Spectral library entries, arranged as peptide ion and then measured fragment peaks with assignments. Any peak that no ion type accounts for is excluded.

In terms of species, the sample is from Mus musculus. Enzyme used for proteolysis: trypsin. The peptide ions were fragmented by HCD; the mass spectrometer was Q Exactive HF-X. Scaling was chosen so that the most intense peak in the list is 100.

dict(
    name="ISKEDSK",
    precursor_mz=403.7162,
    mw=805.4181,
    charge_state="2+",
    mz=np.array([84.082,86.097,129.103,147.113,201.124,216.135,234.145,347.175,349.171,373.174,460.206,478.216,573.289,606.311,675.330,693.343]),
    height=np.array([40,100,54,29,11,12,45,11,5,6,13,9,11,13,5,36]),
    annotation=["imm K-NH3","imm L/I","y1-H2O","y1","b2","y2-H2O","y2","y6++","y3","internal KED","y4-H2O","y4","b5","y5","y6-H2O","y6"]
)
Confidence: very strong, 98%

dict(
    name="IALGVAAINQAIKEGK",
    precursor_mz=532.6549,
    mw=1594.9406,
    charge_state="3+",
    mz=np.array([129.102,157.134,185.129,204.134,228.134,242.150,270.181,299.172,313.224,315.166,333.177,341.219,444.253,461.273,536.314,571.830,574.359,645.391,649.875,706.419,706.920,773.453,870.475,887.496,983.551,1000.579,1071.618,1125.631,1142.651,1298.740]),
    height=np.array([80,100,100,27,66,27,17,26,14,11,15,18,11,30,14,28,14,18,26,13,13,10,8,43,3,23,20,3,20,3]),
    annotation=["y1-H2O","a2","b2","y2","internal GVA","internal ALG","internal LGV","internal AIN","internal AIK","y3-H2O","y3","internal ALGV","y8++","y4","y10++","y11++","y5","y6","y13++","y14++","y14++ iso1","y7","y8-NH3","y8","y9-NH3","y9","y10","y11-NH3","y11","y13"]
)
Confidence: very strong, 99%

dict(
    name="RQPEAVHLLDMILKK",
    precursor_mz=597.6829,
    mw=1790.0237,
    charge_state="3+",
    mz=np.array([129.102,130.087,147.113,409.717,466.259,580.314,645.834,681.368,702.378,973.603,1110.661,1192.710]),
    height=np.array([100,29,45,36,13,56,20,32,8,6,3,6]),
    annotation=["y1-H2O","y1-NH3","y1","b7++","b8++","b10++","b11++","b6","b12++","y8","y9","y10-NH3"]
)
Confidence: very strong, 99%

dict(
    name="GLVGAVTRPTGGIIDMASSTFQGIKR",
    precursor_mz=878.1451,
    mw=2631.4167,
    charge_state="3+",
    mz=np.array([200.140,228.135,270.180,303.214,327.204,329.183,370.245,398.242,468.766,473.321,497.309,512.286,533.802,547.802,601.381,613.325,704.402,748.452,754.468,936.531,1023.560,1066.605,1068.572,1094.601,1179.699,1182.137,1225.632,1231.659,1340.670,1407.795,1453.762]),
    height=np.array([10,16,15,9,9,11,11,24,7,17,10,16,7,8,14,13,17,25,22,45,100,24,22,66,32,65,29,21,41,31,11]),
    annotation=["y3-NH3++","internal VGA","b3","y2","b4","internal GAVT","a5","b5","y8++","y4","b6","y9++","b12++","y10++","y5","y11++","b15++","y6","b8","y8","y9","b12","y20++","y10","b13","y23++","y11","y24++","y12","b15","y13"]
)
Confidence: very strong, 99%